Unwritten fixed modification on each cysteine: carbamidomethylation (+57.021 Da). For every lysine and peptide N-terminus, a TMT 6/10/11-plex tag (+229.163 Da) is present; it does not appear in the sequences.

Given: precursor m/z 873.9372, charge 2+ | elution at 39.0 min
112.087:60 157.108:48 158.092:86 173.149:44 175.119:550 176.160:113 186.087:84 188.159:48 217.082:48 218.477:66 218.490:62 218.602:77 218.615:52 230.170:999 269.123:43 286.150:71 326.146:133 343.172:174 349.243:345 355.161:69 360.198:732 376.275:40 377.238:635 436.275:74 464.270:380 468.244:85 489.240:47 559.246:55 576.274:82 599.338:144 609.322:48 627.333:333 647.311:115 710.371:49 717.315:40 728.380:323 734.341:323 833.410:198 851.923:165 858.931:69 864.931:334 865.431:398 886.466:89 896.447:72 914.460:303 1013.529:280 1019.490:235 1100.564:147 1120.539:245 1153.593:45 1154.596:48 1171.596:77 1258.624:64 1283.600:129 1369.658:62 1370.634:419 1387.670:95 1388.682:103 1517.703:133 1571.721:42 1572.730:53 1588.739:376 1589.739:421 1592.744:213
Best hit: FSYTWVSASEGQR (prob. 99%)
Mods: only the fixed ones | Formula: C76[13C]4H116N19[15N]O24 | Explained intensity: 80% | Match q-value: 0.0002 | Species: Oceanidesulfovibrio marinus | Observed mass: 1745.860 Da | Residues whose order the peaks leave open: G11-Q12
Ions assigned: imm R-NH3 (112.087), y1-H2O (157.108), y1-NH3 (158.092), y1 (175.119), internal GQ (186.087), internal SE (217.082), tag ion (230.170), y2-NH3 (286.150), y3-NH3 (343.172), a1 (349.243), y3 (360.198), b1 (377.238), a2 (436.275), b2 (464.270), y4 (489.240), y5-NH3 (559.246), y5 (576.274), a3 (599.338), b3-H2O (609.322), b3 (627.333), y6 (647.311), b4-H2O (710.371), y7-NH3 (717.315), b4 (728.380), y7 (734.341), y8 (833.410), prec-H2O++ (864.931), prec-H2O++ M+1 (865.431), a5 (886.466), b5-H2O (896.447), b5 (914.460), b6 (1013.529), y9 (1019.490), b7 (1100.564), y10 (1120.539), b8-H2O (1153.593), b8-H2O M+1 (1154.596), b8 (1171.596), b9 (1258.624), y11 (1283.600), b10-H2O (1369.658), y12 (1370.634), b10 (1387.670), b10 M+1 (1388.682)

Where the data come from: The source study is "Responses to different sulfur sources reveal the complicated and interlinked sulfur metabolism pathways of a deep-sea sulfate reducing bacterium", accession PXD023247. Source species: Oceanidesulfovibrio marinus. The sample: run type: fraction series; strain: CS1; material: cells. Cleaved with trypsin. Data were collected with HCD fragmentation on Q Exactive Plus.